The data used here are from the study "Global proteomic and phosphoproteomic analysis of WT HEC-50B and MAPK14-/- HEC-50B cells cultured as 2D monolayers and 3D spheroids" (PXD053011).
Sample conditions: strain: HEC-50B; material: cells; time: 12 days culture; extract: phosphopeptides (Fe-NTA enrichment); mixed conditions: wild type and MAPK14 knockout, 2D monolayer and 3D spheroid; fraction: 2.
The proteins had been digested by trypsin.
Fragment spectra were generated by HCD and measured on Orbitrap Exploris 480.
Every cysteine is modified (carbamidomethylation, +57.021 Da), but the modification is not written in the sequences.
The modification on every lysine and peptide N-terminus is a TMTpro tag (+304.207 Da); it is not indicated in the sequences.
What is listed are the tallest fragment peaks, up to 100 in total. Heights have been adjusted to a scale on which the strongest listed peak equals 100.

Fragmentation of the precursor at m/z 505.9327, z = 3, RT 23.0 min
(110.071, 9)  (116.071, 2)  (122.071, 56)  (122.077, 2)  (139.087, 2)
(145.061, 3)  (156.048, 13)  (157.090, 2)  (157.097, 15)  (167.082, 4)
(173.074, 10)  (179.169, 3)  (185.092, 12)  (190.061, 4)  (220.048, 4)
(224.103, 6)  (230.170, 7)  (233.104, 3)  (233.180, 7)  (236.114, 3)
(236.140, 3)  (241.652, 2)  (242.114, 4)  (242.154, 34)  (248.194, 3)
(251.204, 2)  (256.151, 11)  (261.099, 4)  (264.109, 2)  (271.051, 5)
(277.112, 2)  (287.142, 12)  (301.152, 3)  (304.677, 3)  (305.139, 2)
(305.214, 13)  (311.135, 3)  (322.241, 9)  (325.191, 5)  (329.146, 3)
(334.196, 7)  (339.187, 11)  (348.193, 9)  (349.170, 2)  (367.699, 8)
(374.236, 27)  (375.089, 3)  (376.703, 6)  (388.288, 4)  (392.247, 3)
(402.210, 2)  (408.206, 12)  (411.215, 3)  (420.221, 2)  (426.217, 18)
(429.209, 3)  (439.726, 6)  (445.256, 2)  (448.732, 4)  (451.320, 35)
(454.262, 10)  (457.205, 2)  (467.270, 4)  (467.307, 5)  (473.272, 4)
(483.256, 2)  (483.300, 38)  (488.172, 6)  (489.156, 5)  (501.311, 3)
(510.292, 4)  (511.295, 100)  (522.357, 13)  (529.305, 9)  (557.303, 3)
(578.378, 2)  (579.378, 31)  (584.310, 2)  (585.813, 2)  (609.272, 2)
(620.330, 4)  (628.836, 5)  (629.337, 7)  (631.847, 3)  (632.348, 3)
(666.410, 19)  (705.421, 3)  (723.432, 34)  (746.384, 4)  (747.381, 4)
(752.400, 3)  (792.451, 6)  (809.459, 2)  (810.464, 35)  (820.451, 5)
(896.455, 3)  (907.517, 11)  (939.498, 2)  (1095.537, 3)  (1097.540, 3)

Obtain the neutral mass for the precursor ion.
It comes to 1514.776 Da, via (m/z − 1.00728) × 3.

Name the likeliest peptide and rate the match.
S[Phospho]HPSGSGAK (prob. 99%)

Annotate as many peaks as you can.
- y1 +K, 451.320
- y2 +A, 522.357
- y3 +G, 579.378
- y4 +S, 666.410
- y5 +G, 723.432
- y6 +S, 810.464
- y7 +P, 907.517
- y7++, 454.262
- b2 +S[Phospho]H, 609.272
- b2++, 305.139
- y5-H2O, 705.421
- y6-H2O, 792.451
- y7-H2O++, 445.256
- b2-H3PO4, 511.295
- b2-H3PO4++, 256.151
- b3-H3PO4++, 304.677
- b4-H3PO4++, 348.193
- b5-H3PO4, 752.400
- b5-H3PO4++, 376.703
- b6-H3PO4++, 420.221
- b7-H3PO4, 896.455
- b7-H3PO4++, 448.732
- parent-H3PO4+++, 473.272
- SG internal, 145.061
- PS-CO internal, 157.097
- PS-H2O internal, 167.082
- PS internal, 185.092
- PSG-H2O internal, 224.103
- PSG internal, 242.114
- PSGS internal, 329.146
- PSGSGA internal, 457.205
- H immonium, 110.071
- whole tag, 305.214